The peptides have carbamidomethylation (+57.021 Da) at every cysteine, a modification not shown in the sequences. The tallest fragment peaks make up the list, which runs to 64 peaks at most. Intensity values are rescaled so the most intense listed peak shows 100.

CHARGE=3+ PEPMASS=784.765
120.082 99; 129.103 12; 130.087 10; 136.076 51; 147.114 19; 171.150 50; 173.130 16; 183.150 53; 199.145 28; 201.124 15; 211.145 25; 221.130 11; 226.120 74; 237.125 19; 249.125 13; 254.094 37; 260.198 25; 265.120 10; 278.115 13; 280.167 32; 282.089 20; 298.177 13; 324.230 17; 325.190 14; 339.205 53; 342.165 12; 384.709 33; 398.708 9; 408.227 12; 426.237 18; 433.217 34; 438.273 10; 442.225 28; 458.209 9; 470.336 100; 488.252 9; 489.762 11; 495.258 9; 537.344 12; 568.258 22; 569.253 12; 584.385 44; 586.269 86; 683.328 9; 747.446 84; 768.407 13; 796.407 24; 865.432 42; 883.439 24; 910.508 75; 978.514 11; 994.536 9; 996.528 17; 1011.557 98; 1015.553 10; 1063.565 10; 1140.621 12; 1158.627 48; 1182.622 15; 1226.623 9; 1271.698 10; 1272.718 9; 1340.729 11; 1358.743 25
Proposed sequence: VVPQISCPISLFTYYNPILK
Estimated confidence: secure
Monoisotopic mass: 2351.2599 Da | Bond coverage: 11 of 19 | Order not fixed by the main ion series: P3-I5, S6-I9, S10-L11, P17-I18
Fragment matches: y4 = 470.336, F immonium = 120.082, y8 = 1011.557, int(PQISC) = 586.269, y6 = 747.446, y7 = 910.508, int(PQ) = 226.120, int(PI-CO) = 183.150, int(PQI) = 339.205, Y immonium = 136.076, a2 = 171.150, y9 = 1158.627, y5 = 584.385, int(PIS-H2O) = 280.167, b2 = 199.145, int(PI) = 211.145, y11 = 1358.743, y2 = 260.198, y1 = 147.114, int(TY-CO) = 237.125, int(PQIS) = 426.237, int(PIL) = 324.230, int(IS-CO) = 173.130, int(IS) = 201.124, int(VPQ) = 325.190, int(YN) = 278.115, int(FT) = 249.125, int(PIS) = 298.177, y9-H2O = 1140.621, b5 = 537.344, y1-H2O = 129.103, y11-H2O = 1340.729, int(FT-CO) = 221.130, y1-NH3 = 130.087, int(VPQI) = 438.273, b10-H2O = 1063.565, int(TY) = 265.120, b9 = 994.536, int(YNPI) = 488.252, int(ISCP) = 458.209

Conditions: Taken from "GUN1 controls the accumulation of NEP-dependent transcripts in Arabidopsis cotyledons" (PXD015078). The origin of the sample is Arabidopsis thaliana. The sample: strain: Col-0; genotype: wild type; material: seedlings (cotyledons); treatment: none (no lincomycin); time: 6 days after sowing; extract: soluble protein fraction. Protease for the digest: trypsin. Instrument = Q Exactive.